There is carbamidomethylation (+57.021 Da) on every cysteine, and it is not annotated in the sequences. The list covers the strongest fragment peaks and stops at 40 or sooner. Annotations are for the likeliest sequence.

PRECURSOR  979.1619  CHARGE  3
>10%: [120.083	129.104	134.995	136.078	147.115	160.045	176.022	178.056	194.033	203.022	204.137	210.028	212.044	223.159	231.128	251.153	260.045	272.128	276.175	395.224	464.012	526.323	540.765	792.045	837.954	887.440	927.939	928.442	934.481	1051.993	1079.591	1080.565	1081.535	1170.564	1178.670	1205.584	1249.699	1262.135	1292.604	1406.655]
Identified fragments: 147.115 (y1+ +K), 204.137 (y2+ +G), 540.765 (y9++), 1292.604 (y11+ +PD), 1406.655 (y12+ +N), 1205.584 (y22++), 1262.135 (y23++ +L), 887.440 (y24+++ +H), 276.175 (b2+ +FK), 526.323 (b4+ +HL), 129.104 (y1-H2O+), 395.224 (b3-H2O+), 120.083 (imm(F)), 136.078 (imm(Y))
Putative peptide: FKHLATGNYLAAELNPDYRDAQNEGK (0.90)
Mods: none; Elemental formula: C129H195N37O42; Matched intensity: 25%; From protein: Inositol 1,4,5-trisphosphate-gated calcium channel ITPR2 (Itpr2, Q9Z329); Protein positions: 305-330; Taxon: Mus musculus; Precursor neutral mass: 2934.464 Da; Order taken from the database: F1-K2, A5-L14, P16-D17, Y18-E24

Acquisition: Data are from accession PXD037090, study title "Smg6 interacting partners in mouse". The biological source of the sample is Mus musculus. Sample details: material: testis lysate; treatment: immunoprecipitation with anti-SMG7. Digestion was done with trypsin. Fragment spectra were generated by HCD and measured on LTQ Orbitrap Elite.